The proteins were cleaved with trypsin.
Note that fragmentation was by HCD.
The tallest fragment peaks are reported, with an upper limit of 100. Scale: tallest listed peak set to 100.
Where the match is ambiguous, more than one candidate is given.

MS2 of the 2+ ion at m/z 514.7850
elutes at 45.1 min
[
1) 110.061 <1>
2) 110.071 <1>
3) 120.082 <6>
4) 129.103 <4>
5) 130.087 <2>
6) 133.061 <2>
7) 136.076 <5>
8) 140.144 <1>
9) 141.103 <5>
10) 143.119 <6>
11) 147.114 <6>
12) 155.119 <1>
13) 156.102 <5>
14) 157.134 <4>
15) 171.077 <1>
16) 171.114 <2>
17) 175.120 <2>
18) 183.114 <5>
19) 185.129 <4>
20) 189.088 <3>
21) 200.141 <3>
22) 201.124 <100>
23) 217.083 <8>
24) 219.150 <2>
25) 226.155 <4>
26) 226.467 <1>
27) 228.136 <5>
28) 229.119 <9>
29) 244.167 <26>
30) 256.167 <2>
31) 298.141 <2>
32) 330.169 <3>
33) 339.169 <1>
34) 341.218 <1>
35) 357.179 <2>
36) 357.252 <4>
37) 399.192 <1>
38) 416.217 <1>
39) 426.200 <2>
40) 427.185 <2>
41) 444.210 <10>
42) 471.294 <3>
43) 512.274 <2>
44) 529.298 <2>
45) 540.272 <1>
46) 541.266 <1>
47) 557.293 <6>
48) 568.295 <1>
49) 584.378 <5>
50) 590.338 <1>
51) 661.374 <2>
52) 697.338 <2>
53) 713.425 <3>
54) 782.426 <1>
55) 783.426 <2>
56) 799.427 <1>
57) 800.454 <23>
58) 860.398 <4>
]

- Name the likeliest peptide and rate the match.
  DISELNLPK, 0.99

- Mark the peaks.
  129.103 -> y1-H2O | 130.087 -> y1-NH3 | 147.114 -> y1 | 189.088 -> internal SE-CO | 200.141 -> internal LN-CO | 201.124 -> a2 | 217.083 -> internal SE | 226.155 -> y2-H2O | 228.136 -> internal LN | 229.119 -> b2 | 244.167 -> y2 | 298.141 -> b3-H2O | 330.169 -> internal ISE | 339.169 -> internal ELN-H2O | 341.218 -> internal LNL | 357.179 -> internal ELN | 357.252 -> y3 | 427.185 -> b4-H2O | 444.210 -> internal SELN | 471.294 -> y4 | 540.272 -> b5-H2O | 584.378 -> y5 | 713.425 -> y6 | 783.426 -> y7-NH3 | 800.454 -> y7

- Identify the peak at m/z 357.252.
  The signal at m/z 357.252 corresponds to y3, namely the last 3 residues (LPK), charge 1+.